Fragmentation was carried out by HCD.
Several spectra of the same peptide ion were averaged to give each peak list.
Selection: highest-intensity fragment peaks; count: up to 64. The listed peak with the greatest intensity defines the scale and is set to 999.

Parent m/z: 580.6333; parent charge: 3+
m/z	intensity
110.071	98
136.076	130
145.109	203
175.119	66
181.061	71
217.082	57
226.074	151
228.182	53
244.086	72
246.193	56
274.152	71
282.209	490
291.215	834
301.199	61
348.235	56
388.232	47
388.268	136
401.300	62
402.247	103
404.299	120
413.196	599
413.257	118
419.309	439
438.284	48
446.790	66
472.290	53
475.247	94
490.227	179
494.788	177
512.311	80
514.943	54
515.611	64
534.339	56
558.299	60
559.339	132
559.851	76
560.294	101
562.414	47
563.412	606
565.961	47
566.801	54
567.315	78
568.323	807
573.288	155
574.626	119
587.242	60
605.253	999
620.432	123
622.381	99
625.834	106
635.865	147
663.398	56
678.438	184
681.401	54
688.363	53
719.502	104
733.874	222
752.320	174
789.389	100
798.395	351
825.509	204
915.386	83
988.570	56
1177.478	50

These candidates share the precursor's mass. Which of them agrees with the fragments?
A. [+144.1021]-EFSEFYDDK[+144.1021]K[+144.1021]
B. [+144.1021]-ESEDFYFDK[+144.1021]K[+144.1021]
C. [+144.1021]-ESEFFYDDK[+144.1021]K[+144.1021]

Candidate B. b and y ion matches: 7 for A, 17 for B and 9 for C.

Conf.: confident
Explained peaks: 136.076 is Y immonium, 145.109 is intact tag, 217.082 is int(SE), 274.152 is b1, 282.209 is y2^2, 291.215 is y1, 388.232 is int(DK[+144.1021]), 413.257 is y4^2, 490.227 is b3, 494.788 is y5^2, 563.412 is y2, 568.323 is y6^2, 574.626 is p-H2O^3, 587.242 is b4-H2O, 605.253 is b4, 625.834 is y7^2, 678.438 is y3, 733.874 is y9^2, 752.320 is b5, 825.509 is y4, 915.386 is b6, 988.570 is y5, 1177.478 is b8